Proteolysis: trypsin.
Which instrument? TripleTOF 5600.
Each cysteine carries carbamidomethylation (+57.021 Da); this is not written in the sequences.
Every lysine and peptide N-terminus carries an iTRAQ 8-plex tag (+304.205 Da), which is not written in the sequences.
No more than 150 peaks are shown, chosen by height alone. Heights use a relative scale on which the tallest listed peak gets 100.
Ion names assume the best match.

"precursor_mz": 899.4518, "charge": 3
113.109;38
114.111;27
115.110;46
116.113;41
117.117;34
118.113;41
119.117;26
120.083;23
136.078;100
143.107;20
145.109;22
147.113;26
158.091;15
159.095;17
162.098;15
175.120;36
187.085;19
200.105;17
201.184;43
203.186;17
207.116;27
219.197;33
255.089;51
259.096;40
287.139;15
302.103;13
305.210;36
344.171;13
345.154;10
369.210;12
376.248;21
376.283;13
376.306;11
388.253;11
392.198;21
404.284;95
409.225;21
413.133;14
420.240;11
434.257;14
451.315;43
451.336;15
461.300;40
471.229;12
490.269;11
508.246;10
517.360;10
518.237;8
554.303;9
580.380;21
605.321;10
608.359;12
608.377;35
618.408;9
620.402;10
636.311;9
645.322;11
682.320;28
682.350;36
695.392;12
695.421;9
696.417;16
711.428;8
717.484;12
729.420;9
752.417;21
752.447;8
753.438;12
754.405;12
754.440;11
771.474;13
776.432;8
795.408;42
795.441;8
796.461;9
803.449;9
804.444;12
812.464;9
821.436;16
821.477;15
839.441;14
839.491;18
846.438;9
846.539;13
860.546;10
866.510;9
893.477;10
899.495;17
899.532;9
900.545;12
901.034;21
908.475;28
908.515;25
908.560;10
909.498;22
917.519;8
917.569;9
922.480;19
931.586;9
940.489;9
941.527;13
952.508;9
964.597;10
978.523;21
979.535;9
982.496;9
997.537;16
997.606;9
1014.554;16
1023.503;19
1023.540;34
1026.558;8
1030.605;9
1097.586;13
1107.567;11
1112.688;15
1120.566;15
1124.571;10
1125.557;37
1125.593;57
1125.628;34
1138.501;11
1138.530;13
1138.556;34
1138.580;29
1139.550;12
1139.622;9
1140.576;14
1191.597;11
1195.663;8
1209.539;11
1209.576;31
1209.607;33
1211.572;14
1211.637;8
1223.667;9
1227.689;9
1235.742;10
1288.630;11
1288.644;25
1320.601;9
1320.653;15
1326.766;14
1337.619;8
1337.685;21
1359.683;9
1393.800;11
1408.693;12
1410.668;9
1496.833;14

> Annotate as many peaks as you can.
* 175.120 = y1
* 409.225 = y3
* 682.320 = y5
* 795.408 = y6
* 908.515 = y7
* 1023.540 = y8
* 1138.556 = y9
* 1209.576 = y10
* 1408.693 = y12
* 404.284 = b1
* 461.300 = b2
* 608.377 = b3
* 695.392 = b4
* 752.417 = b5
* 839.441 = b6
* 997.537 = b8
* 1125.593 = b9
* 1288.644 = b10
* 1359.683 = b11
* 158.091 = y1-NH3
* 392.198 = y3-NH3
* 1120.566 = y9-H2O
* 1191.597 = y10-H2O
* 1320.601 = y11-NH3
* 1138.530 = y21-NH3++
* 821.436 = b6-H2O
* 922.480 = b7-H2O
* 1107.567 = b9-H2O
* 376.283 = a1
* 580.380 = a3
* 136.078 = Y immonium
* 159.095 = W immonium
* 113.109 = reporter
* 114.111 = reporter
* 115.110 = reporter
* 116.113 = reporter
* 117.117 = reporter
* 118.113 = reporter
* 119.117 = reporter
* 1139.550 = y9 isotope

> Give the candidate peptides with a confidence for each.
VGFSGSTGQYAQAN(deam)DILSWSFR
ID confidence: 0.98

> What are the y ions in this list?
y1, y3, y5, y6, y7, y8, y9, y10 and y12.

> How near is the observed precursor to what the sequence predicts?
A theoretical m/z of 899.4468 puts the error at +5.6 ppm.

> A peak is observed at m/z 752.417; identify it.
At m/z 752.417: b5, corresponding to the first 5 residues (VGFSG), charge 1+.